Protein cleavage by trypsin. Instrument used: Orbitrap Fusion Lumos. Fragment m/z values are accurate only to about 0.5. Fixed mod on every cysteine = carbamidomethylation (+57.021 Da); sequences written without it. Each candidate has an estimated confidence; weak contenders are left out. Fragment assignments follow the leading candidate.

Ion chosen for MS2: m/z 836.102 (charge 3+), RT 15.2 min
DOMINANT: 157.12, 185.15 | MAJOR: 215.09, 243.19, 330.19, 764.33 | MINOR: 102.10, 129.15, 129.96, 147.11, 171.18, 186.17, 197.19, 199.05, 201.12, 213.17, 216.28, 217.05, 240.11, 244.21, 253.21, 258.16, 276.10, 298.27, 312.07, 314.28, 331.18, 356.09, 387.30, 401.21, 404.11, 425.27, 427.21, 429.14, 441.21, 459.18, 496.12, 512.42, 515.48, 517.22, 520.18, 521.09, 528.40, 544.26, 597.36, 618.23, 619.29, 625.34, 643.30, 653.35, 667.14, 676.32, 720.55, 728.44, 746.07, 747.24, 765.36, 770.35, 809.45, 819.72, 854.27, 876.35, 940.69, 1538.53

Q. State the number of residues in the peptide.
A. Its length is 21 residues.

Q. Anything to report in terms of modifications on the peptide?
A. No modification to report.

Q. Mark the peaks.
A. b2 = 185.15, a2 = 157.12, y6 = 764.33, b6^2+ = 314.28, b3 = 298.27, y14^2+ = 876.35, y12^2+ = 770.35, y2 = 276.10, y1 = 147.11, y1-18 = 129.15, b4 = 427.21, y6 iso1 = 765.36, y2-18 = 258.16, y11^2+ = 720.55, y13^2+ = 819.72, y4 = 520.18, a5 = 512.42, a7 = 728.44, y6-17 = 747.24

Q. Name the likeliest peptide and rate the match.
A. {"IALELSELVVYCRPVPFDEEK": 0.99}

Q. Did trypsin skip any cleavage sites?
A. No site was missed.

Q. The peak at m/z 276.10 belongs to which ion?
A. Ion y2 is the peak at m/z 276.10: the last 2 residues (EK), charge 1+.

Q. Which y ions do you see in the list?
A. y1, y2, y4, y6, y11, y12, y13 and y14.